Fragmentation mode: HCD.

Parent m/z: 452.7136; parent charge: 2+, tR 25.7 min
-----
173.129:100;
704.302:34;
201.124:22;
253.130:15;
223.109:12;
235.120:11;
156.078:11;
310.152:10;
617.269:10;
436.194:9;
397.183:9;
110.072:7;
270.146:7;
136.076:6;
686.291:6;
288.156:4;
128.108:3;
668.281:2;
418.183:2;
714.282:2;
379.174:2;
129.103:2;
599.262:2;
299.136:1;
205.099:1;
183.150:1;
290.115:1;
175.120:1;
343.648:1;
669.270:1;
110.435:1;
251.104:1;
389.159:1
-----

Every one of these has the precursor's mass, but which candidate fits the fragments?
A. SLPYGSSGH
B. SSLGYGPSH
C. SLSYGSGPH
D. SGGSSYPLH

C
Ion matches (b and y): 3 for A, 4 for B, 8 for C and 1 for D.

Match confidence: almost certain
Peak assignments:
173.13  a2
704.30  y7
201.12  b2
253.13  y2
223.11  internal SY-28
235.12  y2-18
156.08  y1
310.15  y3
617.27  y6
436.19  y5-18
397.18  y4
110.07  imm H
270.15  b3-18
136.08  imm Y
686.29  y7-18
288.16  b3
379.17  y4-18
599.26  y6-18
299.14  internal GSGP
343.65  y7-18^2+
251.10  internal SY